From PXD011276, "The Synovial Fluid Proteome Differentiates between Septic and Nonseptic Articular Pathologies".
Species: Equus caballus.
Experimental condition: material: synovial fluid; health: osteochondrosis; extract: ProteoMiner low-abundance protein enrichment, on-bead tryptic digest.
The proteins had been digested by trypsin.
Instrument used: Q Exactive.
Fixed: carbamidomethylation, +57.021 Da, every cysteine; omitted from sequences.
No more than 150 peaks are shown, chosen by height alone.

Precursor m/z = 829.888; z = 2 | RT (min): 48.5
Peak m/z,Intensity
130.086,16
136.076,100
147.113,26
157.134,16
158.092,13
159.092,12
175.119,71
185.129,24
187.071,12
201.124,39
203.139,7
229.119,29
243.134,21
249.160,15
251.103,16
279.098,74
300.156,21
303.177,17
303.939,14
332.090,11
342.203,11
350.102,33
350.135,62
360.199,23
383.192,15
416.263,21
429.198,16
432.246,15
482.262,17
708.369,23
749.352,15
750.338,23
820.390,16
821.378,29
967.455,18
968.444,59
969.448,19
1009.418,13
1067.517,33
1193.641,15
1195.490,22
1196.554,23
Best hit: YDALEVFAGSGTSGQ(deam)R
Certainty: very low
Next best: none in contention
Observed mass: 1657.761 Da
Labelled peaks: 136.076 Imm-Y, 157.134 internal AL-CO, 158.092 y1-NH3, 175.119 y1, 185.129 internal AL, 187.071 internal DA, 201.124 internal EV-CO, 229.119 internal EV, 243.134 internal LE, 251.103 a2, 279.098 b2, 300.156 internal DAL, 342.203 internal LEV, 350.135 b3, 429.198 internal DALE, 750.338 y8, 820.390 b7-H2O, 821.378 y9, 968.444 y10, 969.448 y10 iso1, 1067.517 y11, 1196.554 y12